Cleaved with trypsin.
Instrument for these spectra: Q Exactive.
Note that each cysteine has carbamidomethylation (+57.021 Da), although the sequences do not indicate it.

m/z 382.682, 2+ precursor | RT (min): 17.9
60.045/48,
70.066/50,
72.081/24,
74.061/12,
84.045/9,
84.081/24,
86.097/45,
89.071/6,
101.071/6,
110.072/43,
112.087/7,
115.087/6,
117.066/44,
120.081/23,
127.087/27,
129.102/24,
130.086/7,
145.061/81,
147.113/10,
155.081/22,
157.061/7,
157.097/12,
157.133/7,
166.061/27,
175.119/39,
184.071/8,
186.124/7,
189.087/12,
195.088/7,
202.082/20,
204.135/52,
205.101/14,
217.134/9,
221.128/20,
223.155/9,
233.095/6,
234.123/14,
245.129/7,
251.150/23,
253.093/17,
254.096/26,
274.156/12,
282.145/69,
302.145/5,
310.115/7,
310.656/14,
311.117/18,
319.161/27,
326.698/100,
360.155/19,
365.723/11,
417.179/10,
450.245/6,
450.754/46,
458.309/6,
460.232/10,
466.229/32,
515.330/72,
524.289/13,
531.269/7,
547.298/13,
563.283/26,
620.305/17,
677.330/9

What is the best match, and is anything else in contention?
1. SGGPFDGK (confidence 0.99)

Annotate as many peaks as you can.
147.11 y1; 204.14 y2; 319.16 y3; 466.23 y4; 563.28 y5; 282.15 y5^2; 620.31 y6; 310.66 y6^2; 677.33 y7; 145.06 b2; 202.08 b3; 129.10 y1-H2O; 130.09 y1-NH3; 186.12 y2-H2O; 302.15 y6-NH3^2; 184.07 b3-H2O; 60.05 a1; 117.07 a2; 360.16 internal-PFD; 417.18 internal-GPFD; 70.07 immonium P; 84.08 immonium K-NH3; 120.08 immonium F